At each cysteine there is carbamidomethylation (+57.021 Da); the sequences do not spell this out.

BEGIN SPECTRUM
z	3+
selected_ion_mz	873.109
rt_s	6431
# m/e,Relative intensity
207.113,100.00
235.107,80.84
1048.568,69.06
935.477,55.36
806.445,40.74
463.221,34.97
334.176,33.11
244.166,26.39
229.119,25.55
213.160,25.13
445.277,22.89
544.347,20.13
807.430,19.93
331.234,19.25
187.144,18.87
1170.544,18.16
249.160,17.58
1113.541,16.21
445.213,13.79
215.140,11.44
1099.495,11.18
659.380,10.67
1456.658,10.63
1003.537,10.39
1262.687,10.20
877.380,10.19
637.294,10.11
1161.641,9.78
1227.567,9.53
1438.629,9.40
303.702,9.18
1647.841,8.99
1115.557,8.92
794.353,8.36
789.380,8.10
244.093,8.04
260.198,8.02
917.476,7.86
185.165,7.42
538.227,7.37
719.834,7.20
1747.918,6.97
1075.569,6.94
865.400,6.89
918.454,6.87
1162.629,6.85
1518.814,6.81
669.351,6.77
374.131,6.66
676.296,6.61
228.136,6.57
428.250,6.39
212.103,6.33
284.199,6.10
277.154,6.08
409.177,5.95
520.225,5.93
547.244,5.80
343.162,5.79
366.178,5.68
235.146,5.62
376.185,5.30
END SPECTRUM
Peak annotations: 260.198 [y2 +IK]; 331.234 [y3 +A]; 445.277 [y4 +N]; 544.347 [y5 +V]; 659.380 [y6 +D]; 806.445 [y7 +F]; 935.477 [y8 +E]; 1048.568 [y9 +L]; 1161.641 [y10 +L]; 1262.687 [y11 +T]; 1518.814 [y14 +AGQ]; 1647.841 [y15 +E]; 235.107 [b2 +SF]; 334.176 [b3 +V]; 463.221 [b4 +E]; 1099.495 [b10]; 1170.544 [b11 +A]; 1227.567 [b12 +G]; 1456.658 [b14 +QT]; 428.250 [y4-NH3]; 917.476 [y8-H2O]; 918.454 [y8-NH3]; 445.213 [b4-H2O]; 719.834 [b14-H2O 2+]; 207.113 [a2]; 187.144 [TL-CO internal]; 215.140 [TL internal]; 229.119 [VE internal]; 366.178 [HVE internal]; 376.185 [FVE internal]
First choice: SFVEVGDHVEAGQTLLEFDVNAIK
Confidence: 99%
Modifications: none; Molecular formula: C117H181N29O39; Bond coverage: 17 of 23; Precursor neutral mass: 2616.305 Da; Residues the ladder does not order: S1-F2, V5-V9, I23-K24

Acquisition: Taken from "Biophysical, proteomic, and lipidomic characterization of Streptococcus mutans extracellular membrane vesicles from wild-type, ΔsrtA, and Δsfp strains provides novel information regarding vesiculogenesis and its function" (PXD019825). The sample analysed here came from Streptococcus mutans serotype C. Recorded for this sample: material: cytoplasmic membrane; medium: Terleckyj defined medium; genotype: srtA deletion. Protease for the digest: trypsin. Acquisition was done on Q Exactive HF.